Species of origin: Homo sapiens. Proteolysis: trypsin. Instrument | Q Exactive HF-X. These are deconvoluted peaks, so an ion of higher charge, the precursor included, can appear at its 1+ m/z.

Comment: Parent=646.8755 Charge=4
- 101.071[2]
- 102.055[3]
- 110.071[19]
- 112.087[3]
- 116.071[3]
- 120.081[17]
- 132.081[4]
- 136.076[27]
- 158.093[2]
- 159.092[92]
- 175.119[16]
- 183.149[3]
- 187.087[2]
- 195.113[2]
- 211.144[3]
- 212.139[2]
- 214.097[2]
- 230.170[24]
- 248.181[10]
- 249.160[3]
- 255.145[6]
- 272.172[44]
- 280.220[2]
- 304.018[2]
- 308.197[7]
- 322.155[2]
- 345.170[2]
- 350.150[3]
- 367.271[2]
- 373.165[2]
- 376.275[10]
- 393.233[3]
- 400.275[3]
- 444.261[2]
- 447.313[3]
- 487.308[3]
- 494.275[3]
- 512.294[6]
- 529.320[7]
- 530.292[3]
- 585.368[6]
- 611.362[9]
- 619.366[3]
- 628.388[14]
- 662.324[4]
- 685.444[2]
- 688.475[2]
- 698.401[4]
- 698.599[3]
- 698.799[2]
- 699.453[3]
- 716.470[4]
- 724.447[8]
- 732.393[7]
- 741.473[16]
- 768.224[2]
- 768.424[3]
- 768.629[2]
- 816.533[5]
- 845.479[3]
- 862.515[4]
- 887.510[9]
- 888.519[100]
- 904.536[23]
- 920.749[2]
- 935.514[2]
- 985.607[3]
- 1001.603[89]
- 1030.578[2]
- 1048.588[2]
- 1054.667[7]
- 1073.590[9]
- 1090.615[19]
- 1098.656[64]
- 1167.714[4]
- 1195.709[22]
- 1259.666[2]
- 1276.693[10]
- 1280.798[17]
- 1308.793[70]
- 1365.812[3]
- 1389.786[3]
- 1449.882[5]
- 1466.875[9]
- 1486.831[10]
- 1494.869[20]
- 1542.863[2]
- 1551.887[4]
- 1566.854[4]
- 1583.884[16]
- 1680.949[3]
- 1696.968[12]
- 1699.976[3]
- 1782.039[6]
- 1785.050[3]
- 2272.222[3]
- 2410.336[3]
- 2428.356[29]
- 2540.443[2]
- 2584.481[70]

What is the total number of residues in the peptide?
The peptide is 17 residues long.

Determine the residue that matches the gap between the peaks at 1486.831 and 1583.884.
The match is proline (P): gap 97.053, residue mass 97.053.

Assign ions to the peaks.
175.119 -> y1, 272.172 -> y2, 529.320 -> y4, 628.388 -> y5, 741.473 -> y6, 904.536 -> y7, 1090.615 -> y8, 1276.693 -> y9, 1389.786 -> y10, 1486.831 -> y11, 1583.884 -> y12, 1696.968 -> y13, 716.470 -> b2, 888.519 -> b4, 1001.603 -> b5, 1098.656 -> b6, 1195.709 -> b7, 1308.793 -> b8, 1494.869 -> b9, 1680.949 -> b10, 158.093 -> y1-NH3, 255.145 -> y2-NH3, 512.294 -> y4-NH3, 611.362 -> y5-NH3, 724.447 -> y6-NH3, 887.510 -> y7-NH3, 444.261 -> y7-NH3 2+, 1073.590 -> y8-NH3, 1259.666 -> y9-NH3, 1566.854 -> y12-NH3, 688.475 -> a2, 1167.714 -> a7, 1280.798 -> a8, 1466.875 -> a9, 2584.481 -> parent, 183.149 -> int. LP-CO, 195.113 -> int. PP, 211.144 -> int. LP, 308.197 -> int. LPP, 322.155 -> int. WY-CO, 345.170 -> int. WW-CO, 350.150 -> int. WY, 373.165 -> int. WW, 494.275 -> int. PPLW, 102.055 -> E immonium, 112.087 -> R-NH3 immonium, 136.076 -> Y immonium, 159.092 -> W immonium, 230.170 -> intact tag

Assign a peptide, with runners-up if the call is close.
#1 (+229.16)-K(+229.16)EGDLPPLWWYIVTRPR (very strong)

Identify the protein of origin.
NADH dehydrogenase [ubiquinone] 1 beta subcomplex subunit 9 (NDUFB9, Q9Y6M9), residues 159 to 175.